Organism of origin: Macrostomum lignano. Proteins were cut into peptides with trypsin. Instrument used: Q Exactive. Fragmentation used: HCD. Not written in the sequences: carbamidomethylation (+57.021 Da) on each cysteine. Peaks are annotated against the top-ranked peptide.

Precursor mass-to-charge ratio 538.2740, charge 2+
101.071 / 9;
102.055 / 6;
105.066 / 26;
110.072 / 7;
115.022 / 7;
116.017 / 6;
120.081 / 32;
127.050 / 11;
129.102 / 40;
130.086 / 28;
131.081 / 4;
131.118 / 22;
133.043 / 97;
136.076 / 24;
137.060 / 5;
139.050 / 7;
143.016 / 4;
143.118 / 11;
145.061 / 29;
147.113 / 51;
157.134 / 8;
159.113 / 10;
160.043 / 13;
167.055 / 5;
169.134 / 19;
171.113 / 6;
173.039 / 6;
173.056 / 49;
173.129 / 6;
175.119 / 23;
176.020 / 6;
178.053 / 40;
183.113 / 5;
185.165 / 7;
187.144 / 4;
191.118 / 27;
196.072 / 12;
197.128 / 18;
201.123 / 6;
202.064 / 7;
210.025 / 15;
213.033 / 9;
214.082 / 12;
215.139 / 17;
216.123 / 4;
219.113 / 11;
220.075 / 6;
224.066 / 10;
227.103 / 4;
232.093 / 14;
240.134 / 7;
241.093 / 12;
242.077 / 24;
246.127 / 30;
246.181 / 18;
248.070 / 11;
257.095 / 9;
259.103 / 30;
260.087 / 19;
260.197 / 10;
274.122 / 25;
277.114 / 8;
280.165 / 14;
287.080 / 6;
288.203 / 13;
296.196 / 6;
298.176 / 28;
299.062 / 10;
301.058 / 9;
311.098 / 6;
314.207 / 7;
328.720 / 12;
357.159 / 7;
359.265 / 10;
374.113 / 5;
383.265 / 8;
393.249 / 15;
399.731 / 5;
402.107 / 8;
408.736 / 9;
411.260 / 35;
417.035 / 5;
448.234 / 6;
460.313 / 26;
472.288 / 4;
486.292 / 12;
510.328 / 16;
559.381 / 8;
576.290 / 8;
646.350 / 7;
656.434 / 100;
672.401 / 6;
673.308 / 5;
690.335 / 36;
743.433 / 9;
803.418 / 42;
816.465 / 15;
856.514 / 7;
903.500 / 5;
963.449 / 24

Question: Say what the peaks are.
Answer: y1-H2O (129.102), y1-NH3 (130.086), imm C(cam) (133.043), a2 (145.061), y1 (147.113), b2 (173.056), a3 (232.093), b3-H2O (242.077), y2 (246.181), b3 (260.087), int(PVT-H2O) (280.165), int(VTL-H2O) (296.196), int(PVT) (298.176), int(VTL) (314.207), y6^2 (328.720), int(CPV) (357.159), y3 (359.265), y7-H2O^2 (399.731), b4-H2O (402.107), y7^2 (408.736), int(PVTL) (411.260), y4 (460.313), int(PVTLV) (510.328), y5 (559.381), y6 (656.434), y7 (816.465), y8 (903.500)

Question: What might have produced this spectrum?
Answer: DGSCPVTLVK
Reliability: very high, 99%

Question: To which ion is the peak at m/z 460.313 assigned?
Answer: The signal at m/z 460.313 corresponds to y4, namely the last 4 residues (TLVK), charge 1+.

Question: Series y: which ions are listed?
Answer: y1, y2, y3, y4, y5, y6, y7 and y8.

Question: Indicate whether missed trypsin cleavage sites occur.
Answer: Missed cleavages: none.

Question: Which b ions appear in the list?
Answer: b2 and b3.